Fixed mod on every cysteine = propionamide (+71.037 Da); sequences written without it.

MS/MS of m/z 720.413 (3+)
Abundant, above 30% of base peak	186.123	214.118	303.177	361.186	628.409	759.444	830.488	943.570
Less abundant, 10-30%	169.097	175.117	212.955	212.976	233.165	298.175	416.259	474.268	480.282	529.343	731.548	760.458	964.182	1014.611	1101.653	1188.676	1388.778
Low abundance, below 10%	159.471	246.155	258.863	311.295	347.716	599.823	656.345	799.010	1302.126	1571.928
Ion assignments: y1+ = 175.117, a2+ = 186.123, b2+ = 214.118, y2+ = 246.155, int. ISP = 298.175, y3+ = 303.177, b3+ = 361.186, y4+ = 416.259, b4+ = 474.268, y5+ = 529.343, y6+ = 628.409, y7+ = 759.444, y8+ = 830.488, y9+ = 943.570, y10+ = 1014.611, y11+ = 1101.653, y12+ = 1188.676, y14+ = 1388.778
Putative peptide: NVFISPLSISSALAMVLLGAR
ID confidence: 99%
Modified residues: none
Molecular formula: C98H167N25O27S
Monoisotopic mass: 2158.2184 Da
Matched intensity: 75%
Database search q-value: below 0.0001
Source protein: Serpin B6 (SERPINB6, A0A3Q1MJK1)
Residues: 51-71

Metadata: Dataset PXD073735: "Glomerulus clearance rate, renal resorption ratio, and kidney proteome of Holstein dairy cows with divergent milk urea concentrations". The sample was prepared from Bos taurus. Digest: trypsin. Instrument for these spectra: Q Exactive HF.